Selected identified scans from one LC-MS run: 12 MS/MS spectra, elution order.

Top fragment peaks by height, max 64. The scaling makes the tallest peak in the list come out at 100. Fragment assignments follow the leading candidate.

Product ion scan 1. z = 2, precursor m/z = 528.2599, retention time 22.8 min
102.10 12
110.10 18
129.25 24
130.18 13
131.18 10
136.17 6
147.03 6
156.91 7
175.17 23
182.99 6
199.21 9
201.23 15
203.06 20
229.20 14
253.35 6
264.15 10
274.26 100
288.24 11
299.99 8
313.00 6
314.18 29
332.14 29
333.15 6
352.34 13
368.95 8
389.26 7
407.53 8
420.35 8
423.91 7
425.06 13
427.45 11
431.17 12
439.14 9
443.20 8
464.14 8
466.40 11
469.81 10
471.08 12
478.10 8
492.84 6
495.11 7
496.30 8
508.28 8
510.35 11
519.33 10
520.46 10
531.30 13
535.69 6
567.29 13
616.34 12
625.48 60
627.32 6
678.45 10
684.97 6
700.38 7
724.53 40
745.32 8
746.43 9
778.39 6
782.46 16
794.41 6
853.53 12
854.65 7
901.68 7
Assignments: 110.10 (imm. H), 175.17 (y1+ or a2+), 203.06 (b2+), 274.26 (y2+), 314.18 (b3-H2O+), 332.14 (b3+), 389.26 (y3+), 427.45 (y7++), 431.17 (b4+), 471.08 (y8++), 508.28 (y4-H2O+), 519.33 (prec-H2O++), 625.48 (y5+), 724.53 (y6+), 782.46 (b7+), 853.53 (y7+), 854.65 (y7+ isotope)
Ranking:
- DSEVVHDVR | 99%
Modifications: none
Matched intensity: 49%

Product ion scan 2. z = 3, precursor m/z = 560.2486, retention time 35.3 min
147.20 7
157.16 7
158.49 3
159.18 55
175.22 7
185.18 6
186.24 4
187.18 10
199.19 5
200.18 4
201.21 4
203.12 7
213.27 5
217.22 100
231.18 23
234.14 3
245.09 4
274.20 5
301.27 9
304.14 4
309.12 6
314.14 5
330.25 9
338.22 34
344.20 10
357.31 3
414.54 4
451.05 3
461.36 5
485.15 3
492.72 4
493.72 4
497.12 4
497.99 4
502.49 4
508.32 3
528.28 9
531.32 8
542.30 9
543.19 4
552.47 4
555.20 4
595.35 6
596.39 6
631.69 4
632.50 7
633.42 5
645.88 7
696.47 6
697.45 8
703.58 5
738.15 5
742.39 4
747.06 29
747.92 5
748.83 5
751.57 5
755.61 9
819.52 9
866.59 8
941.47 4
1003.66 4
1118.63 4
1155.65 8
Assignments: 157.16 (y1-H2O+), 159.18 (a2+), 175.22 (y1+), 187.18 (b2+), 274.20 (b3+), 338.22 (y2+), 502.49 (y8++), 552.47 (y4+), 595.35 (y10++), 645.88 (y11++), 703.58 (y12++), 747.06 (y13++), 751.57 (y6+), 866.59 (y7+), 1003.66 (y8+), 1118.63 (y9+)
Ranking:
- SVSDTADHDAQVDYR | 99%
Modifications: none
Matched intensity: 34%

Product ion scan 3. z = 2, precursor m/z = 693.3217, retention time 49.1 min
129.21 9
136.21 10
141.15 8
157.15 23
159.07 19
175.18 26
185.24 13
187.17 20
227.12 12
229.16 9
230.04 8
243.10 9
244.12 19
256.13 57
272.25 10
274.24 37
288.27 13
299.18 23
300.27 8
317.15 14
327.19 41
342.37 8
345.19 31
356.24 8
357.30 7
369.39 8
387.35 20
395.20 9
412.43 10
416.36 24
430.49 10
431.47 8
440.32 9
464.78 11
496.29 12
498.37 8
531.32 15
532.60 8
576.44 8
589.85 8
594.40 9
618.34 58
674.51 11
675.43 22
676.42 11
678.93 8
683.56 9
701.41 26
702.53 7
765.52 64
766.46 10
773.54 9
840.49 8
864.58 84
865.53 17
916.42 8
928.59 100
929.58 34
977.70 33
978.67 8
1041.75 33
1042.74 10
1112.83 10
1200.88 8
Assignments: 136.21 (imm. Y), 157.15 (y1-H2O+), 159.07 (a2+), 175.18 (y1+), 187.17 (b2+), 256.13 (b3-H2O+), 274.24 (b3+), 288.27 (y2+), 317.15 (a4+), 327.19 (b4-H2O+), 345.19 (b4+), 416.36 (y3+), 440.32 (b5-H2O+), 464.78 (y7++), 531.32 (y4+), 618.34 (y5+), 765.52 (y6+), 766.46 (y6+ isotope), 928.59 (y7+), 929.58 (y7+ isotope), 1041.75 (y8+), 1042.74 (y8+ isotope)
Ranking:
- ADSALYM[Oxidation]SDQLR | 99%
Modifications: oxidation on M7
Matched intensity: 55%

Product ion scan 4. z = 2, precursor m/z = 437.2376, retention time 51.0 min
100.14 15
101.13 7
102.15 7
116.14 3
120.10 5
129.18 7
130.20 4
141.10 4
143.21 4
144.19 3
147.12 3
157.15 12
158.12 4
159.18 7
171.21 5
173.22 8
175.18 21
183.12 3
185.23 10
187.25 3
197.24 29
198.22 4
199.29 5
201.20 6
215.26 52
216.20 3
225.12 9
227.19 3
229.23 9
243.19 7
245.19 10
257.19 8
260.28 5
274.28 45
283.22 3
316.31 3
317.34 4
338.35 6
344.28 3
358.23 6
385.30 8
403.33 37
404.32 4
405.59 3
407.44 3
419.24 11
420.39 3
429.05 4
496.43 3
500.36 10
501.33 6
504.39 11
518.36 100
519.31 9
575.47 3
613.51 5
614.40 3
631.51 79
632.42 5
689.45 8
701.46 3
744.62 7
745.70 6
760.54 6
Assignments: 102.15 (a1+), 157.15 (y1-H2O+), 175.18 (y1+), 215.26 (a2+), 225.12 (b2-H2O+), 243.19 (b2+), 257.19 (y2-NH3+), 274.28 (y2+), 338.35 (b3-H2O+), 385.30 (y3-H2O+), 403.33 (y3+), 404.32 (y3+ isotope), 500.36 (y4-H2O+), 518.36 (y4+), 519.31 (y4+ isotope), 613.51 (y5-H2O+), 631.51 (y5+), 632.42 (y5+ isotope)
Ranking:
- ELLDEVR | 99%
Modifications: none
Matched intensity: 61%

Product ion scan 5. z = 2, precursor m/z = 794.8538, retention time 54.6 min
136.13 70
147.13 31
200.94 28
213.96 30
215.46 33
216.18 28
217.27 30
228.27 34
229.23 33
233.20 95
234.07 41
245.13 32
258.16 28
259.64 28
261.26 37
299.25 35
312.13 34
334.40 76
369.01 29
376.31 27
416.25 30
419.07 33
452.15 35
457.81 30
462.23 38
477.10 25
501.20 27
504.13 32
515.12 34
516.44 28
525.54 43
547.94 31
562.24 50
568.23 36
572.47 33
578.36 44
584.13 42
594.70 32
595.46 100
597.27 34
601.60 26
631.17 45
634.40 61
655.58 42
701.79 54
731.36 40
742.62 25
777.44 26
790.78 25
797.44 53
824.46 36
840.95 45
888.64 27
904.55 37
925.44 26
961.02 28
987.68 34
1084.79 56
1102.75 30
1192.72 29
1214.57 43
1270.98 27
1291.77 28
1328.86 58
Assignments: 136.13 (imm. Y), 147.13 (y1+), 233.20 (a2+), 258.16 (y2-NH3+), 261.26 (b2+), 376.31 (b3+), 634.40 (y5+), 797.44 (y6+)
Ranking:
- FLDEDATYTEEQK | 99%
Modifications: none
Matched intensity: 17%

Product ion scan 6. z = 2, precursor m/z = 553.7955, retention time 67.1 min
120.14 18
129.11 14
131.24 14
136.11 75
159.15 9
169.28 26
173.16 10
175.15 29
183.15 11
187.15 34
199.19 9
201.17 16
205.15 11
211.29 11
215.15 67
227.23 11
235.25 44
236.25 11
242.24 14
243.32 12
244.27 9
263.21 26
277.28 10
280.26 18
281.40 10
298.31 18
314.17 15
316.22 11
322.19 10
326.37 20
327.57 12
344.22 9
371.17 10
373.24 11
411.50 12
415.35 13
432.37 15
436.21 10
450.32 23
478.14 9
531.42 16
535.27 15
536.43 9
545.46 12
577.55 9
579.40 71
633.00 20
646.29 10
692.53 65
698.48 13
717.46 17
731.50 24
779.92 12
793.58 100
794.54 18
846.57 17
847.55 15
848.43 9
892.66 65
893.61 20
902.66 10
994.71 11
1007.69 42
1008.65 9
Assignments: 120.14 (imm. F), 175.15 (y1+), 187.15 (a2+), 215.15 (b2+), 314.17 (b3+), 322.19 (y2+), 415.35 (b4+), 432.37 (y3-H2O+), 450.32 (y3+), 579.40 (y4+), 692.53 (y5+), 793.58 (y6+), 794.54 (y6+ isotope), 892.66 (y7+), 893.61 (y7+ isotope), 1007.69 (y8+), 1008.65 (y8+ isotope)
Ranking:
- VDVTLEQFR | 99%
Modifications: none
Matched intensity: 47%

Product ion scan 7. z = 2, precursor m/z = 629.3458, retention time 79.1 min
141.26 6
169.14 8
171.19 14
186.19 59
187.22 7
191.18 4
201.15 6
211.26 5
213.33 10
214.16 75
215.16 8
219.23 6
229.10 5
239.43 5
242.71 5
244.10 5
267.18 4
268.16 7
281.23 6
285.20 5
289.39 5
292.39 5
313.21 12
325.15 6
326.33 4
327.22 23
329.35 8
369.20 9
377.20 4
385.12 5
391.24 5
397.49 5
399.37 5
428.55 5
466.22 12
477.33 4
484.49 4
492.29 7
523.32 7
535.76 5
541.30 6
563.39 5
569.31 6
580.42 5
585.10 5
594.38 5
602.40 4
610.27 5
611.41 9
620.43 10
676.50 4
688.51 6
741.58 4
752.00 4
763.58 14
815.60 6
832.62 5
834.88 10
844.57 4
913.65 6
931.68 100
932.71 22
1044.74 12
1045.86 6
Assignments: 186.19 (a2+), 214.16 (b2+), 327.22 (b3+), 391.24 (y3+), 466.22 (y9++), 477.33 (b5-H2O+), 563.39 (y5+), 620.43 (prec-H2O++), 676.50 (y6+), 763.58 (y7+), 834.88 (y8+), 913.65 (y9-H2O+), 931.68 (y9+), 932.71 (y9+ isotope), 1044.74 (y10+), 1045.86 (y10+ isotope)
Ranking:
- NVIPASLGDFPK | 99%
Modifications: none
Matched intensity: 56%

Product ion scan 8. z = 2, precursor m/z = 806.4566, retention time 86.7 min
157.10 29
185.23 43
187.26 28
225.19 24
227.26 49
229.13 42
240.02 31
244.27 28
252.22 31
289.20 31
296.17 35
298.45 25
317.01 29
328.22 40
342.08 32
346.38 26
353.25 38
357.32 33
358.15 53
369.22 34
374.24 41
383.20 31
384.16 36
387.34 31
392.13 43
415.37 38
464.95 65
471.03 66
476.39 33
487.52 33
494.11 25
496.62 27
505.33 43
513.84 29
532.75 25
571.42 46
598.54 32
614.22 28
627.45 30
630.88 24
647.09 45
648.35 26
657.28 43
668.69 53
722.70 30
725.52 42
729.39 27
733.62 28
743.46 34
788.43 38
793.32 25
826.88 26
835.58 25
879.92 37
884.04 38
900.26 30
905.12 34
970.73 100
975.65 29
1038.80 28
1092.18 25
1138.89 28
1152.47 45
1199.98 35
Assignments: 157.10 (y1-H2O+), 185.23 (a2+), 252.22 (b3-H2O+), 357.32 (b4+), 387.34 (y3+), 571.42 (y5+), 668.69 (y6+), 722.70 (y7-NH3+), 729.39 (b8+), 970.73 (y10+)
Ranking:
- VLGSGDLSSGAPLAVLR | 90%
Modifications: none
Matched intensity: 19%

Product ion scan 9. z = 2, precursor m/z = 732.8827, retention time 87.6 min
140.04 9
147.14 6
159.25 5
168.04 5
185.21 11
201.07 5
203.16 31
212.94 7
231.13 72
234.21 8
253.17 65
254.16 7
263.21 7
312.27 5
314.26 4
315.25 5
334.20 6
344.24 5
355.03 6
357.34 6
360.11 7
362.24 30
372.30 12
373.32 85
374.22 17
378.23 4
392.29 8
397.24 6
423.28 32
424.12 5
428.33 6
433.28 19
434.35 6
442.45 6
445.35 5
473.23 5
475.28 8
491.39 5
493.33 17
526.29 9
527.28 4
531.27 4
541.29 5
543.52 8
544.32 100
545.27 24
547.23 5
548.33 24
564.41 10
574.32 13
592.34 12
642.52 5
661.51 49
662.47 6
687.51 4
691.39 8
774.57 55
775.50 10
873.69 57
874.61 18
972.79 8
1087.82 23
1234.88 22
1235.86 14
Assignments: 147.14 (y1+), 203.16 (a2+), 231.13 (b2+), 234.21 (y2+), 344.24 (y4-H2O+), 362.24 (y4+), 378.23 (b3+), 433.28 (y5+), 434.35 (y5+ isotope), 475.28 (b4-H2O+), 493.33 (b4+), 531.27 (y6-NH3+), 544.32 (y11++), 548.33 (y6+), 564.41 (a5+), 574.32 (b5-H2O+), 592.34 (b5+), 661.51 (y7+), 662.47 (y7+ isotope), 691.39 (b6+), 774.57 (y8+), 775.50 (y8+ isotope), 873.69 (y9+), 874.61 (y9+ isotope), 972.79 (y10+), 1087.82 (y11+), 1234.88 (y12+), 1235.86 (y12+ isotope)
Ranking:
- TEFDVVLIDAGASK | 99%
Modifications: none
Matched intensity: 61%

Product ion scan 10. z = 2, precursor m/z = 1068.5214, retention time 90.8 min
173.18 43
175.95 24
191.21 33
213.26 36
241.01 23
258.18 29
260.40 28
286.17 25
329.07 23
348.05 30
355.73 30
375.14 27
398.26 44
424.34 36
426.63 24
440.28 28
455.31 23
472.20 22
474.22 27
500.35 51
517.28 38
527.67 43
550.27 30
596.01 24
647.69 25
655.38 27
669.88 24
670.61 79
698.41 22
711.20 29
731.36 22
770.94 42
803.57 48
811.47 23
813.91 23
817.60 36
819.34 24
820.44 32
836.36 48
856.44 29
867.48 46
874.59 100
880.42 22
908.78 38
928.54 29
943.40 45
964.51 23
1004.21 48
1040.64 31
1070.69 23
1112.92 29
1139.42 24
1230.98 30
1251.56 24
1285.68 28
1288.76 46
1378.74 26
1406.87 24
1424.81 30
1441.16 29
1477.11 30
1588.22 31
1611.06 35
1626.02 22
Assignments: 258.18 (a3+), 260.40 (y2+), 286.17 (b3+), 375.14 (y3+), 474.22 (y4+), 670.61 (y6+), 817.60 (y7+), 820.44 (a8+), 856.44 (y8-H2O+), 874.59 (y8+), 1288.76 (y12+)
Ranking:
- GVEEAM[Oxidation]QSGPM[Oxidation]LGFPVVDIK | 90%
Modifications: oxidation on M6 and oxidation on M11
Matched intensity: 22%

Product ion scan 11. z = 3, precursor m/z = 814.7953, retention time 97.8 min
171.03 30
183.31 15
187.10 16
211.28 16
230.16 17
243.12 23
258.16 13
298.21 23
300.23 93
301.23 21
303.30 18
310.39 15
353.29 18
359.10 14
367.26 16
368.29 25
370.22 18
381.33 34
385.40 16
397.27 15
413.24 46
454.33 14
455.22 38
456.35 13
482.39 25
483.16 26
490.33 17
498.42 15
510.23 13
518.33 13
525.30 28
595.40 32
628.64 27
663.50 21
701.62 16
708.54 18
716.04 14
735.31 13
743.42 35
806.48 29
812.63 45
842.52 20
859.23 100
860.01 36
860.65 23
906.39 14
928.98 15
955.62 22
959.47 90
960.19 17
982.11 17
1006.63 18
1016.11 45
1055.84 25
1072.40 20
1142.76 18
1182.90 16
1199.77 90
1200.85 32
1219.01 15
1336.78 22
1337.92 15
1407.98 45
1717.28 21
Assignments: 171.03 (b2+), 300.23 (b3+), 303.30 (y2+), 385.40 (y3-NH3+ or a4+), 413.24 (b4+), 498.42 (y4-NH3+ or a5+), 595.40 (b6-H2O+), 708.54 (b7-H2O+), 812.63 (y7+), 859.23 (y17++), 955.62 (b20-H2O++), 959.47 (y19++), 1055.84 (y10+), 1072.40 (y21++), 1142.76 (y11+), 1199.77 (y12+), 1200.85 (y12+ isotope), 1336.78 (y13+), 1337.92 (y13+ isotope), 1407.98 (y14+), 1717.28 (y17+)
Ranking:
- IGELLSIPLVAHGSSGVPAEIVQR | 99%
Modifications: none
Matched intensity: 48%

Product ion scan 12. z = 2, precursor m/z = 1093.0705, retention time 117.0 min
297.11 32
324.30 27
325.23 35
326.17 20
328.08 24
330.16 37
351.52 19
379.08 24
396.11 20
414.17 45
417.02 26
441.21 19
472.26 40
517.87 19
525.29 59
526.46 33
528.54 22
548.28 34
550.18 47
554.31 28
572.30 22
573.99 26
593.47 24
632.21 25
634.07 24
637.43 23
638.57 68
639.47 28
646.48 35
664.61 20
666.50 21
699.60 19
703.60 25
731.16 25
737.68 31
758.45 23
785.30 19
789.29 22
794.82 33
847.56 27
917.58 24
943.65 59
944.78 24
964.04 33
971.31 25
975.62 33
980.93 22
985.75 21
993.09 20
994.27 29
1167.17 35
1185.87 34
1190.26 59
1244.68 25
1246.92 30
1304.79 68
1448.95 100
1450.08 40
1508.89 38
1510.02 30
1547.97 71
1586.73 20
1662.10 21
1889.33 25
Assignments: 297.11 (b3+), 525.29 (b5+), 638.57 (b6+), 639.47 (b6+ isotope), 737.68 (b7+), 794.82 (b8+), 943.65 (y8+), 944.78 (y8+ isotope), 1304.79 (y11+), 1448.95 (y13+), 1450.08 (y13+ isotope), 1547.97 (y14+), 1889.33 (y17+)
Ranking:
- APQVEIVGSDFVPQMLDLAR | 90%
Modifications: none
Matched intensity: 31%

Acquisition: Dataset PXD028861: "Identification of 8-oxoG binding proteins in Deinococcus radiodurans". This sample is of Deinococcus radiodurans R1 = ATCC 13939 = DSM 20539 origin. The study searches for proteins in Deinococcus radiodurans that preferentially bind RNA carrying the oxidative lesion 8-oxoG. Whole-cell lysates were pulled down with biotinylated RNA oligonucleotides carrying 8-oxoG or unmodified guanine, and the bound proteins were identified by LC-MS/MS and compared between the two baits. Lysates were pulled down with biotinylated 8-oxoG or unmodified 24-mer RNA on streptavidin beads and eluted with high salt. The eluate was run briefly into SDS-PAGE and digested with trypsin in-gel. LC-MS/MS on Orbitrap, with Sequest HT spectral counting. Conditions of this sample: strain: R1 (ATCC 13939); material: whole-cell lysate; genotype: wild type; treatment: 8-oxoG-modified RNA bait; medium: TGY; time: harvested at OD600 0.8; extract: RNA affinity pull-down eluate. Proteins were digested with trypsin. Fragmentation by HCD. Expect fragment mass errors of up to 0.5 m/z.